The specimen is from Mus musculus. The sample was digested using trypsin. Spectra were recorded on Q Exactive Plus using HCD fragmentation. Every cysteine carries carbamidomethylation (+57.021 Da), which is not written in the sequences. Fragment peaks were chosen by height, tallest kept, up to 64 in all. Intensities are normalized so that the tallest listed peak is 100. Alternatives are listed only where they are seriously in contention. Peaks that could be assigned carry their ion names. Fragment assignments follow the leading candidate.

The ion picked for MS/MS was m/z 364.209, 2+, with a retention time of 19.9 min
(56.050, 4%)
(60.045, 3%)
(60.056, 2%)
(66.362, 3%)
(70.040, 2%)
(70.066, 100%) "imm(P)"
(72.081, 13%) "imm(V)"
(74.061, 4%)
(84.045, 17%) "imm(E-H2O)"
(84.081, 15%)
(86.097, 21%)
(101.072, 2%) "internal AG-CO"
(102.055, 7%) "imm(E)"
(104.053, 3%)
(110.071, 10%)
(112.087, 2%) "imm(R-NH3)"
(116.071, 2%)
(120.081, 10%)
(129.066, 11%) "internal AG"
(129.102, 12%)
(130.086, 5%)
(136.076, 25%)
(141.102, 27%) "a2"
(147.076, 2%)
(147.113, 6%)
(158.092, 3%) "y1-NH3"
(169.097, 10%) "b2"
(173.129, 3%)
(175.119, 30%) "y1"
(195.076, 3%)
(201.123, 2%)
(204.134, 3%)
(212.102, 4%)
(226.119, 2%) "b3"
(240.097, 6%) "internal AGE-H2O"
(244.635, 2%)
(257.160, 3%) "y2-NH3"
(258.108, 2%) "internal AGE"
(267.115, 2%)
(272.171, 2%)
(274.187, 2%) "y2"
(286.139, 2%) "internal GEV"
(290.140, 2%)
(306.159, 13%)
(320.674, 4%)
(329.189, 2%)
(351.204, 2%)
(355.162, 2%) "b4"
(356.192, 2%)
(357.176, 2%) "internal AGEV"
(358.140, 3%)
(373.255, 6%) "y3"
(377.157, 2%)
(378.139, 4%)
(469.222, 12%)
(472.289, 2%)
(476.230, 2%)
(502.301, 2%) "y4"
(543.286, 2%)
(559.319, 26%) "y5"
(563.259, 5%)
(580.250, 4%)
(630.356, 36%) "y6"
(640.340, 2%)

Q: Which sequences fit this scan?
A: {"PAGEVVR": "high"}

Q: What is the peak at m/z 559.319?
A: Identity of m/z 559.319: y5 - the last 5 residues (GEVVR), charge 1+.

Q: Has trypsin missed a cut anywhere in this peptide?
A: Zero missed sites.

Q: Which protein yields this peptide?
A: Membrane protein MLC1 (Mlc1, Q8VHK5), residues 355 to 361.